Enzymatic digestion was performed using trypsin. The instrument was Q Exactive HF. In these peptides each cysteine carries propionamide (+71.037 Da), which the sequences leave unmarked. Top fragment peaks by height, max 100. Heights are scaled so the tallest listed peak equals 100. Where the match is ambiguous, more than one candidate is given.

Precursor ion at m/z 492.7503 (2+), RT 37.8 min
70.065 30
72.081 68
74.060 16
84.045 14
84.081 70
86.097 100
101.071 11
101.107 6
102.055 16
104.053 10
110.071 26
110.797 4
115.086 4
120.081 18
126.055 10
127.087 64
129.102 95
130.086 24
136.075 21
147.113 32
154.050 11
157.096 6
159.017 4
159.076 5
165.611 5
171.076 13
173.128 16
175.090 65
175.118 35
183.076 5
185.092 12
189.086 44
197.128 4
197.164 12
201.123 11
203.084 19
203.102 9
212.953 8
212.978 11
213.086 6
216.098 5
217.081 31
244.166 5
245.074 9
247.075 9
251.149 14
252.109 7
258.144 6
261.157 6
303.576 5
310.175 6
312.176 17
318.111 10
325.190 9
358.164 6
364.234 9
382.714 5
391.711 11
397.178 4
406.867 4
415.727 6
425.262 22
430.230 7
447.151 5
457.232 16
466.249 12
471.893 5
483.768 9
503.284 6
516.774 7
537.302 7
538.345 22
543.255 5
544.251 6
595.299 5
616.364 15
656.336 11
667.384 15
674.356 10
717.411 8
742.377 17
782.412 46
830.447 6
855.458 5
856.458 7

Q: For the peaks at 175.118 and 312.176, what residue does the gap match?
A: Peak-to-peak difference 137.058; matches histidine (H), residue mass 137.059.

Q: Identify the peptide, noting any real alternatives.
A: AMDELLHR, probability 0.99

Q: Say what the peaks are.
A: imm. E-H2O (84.05), imm. L/I (86.10), imm. E (102.06), imm. M (104.05), imm. H (110.07), a2 (175.09), y1 (175.12), b2 (203.08), y2 (312.18), b3 (318.11), y5-H2O 2+ (325.19), internal-LLH (364.23), y6 2+ (391.71), y3 (425.26), b4 (447.15), y7 2+ (457.23), y4 (538.35), y5 (667.38), y6 (782.41)